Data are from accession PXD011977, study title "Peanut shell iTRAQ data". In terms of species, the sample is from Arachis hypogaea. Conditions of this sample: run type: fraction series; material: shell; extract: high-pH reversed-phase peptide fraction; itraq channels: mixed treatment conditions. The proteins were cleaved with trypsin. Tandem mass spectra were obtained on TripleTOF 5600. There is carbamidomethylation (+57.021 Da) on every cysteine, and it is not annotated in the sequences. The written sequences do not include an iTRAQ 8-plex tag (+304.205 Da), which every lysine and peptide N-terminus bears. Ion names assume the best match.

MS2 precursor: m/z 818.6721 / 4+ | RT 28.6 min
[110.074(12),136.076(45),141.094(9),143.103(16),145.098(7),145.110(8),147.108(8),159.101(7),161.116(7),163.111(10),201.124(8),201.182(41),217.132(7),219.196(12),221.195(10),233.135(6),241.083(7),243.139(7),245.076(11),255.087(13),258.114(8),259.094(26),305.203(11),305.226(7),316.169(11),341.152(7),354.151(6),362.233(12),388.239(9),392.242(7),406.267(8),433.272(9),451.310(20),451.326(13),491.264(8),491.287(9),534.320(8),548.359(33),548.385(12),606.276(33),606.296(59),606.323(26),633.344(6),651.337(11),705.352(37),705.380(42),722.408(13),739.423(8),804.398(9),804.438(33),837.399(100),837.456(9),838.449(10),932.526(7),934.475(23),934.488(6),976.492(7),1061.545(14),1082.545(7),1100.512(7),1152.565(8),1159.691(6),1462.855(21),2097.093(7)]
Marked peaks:
- 451.310: y1
- 362.233: b1
- 606.296: b3
- 705.380: b4
- 804.438: b5
- 1061.545: b7
- 110.074: imm(H)
- 136.076: imm(Y)
Likeliest peptide: GEDVVQEIEEVDTDEHYKPK
Probability: 0.90
Modified residues: only the fixed ones; Monoisotopic mass: 3270.7024 Da; Measured neutral mass: 3270.659 Da; Stretches of unproven order: E2-D3, Q6-E7, I8-P19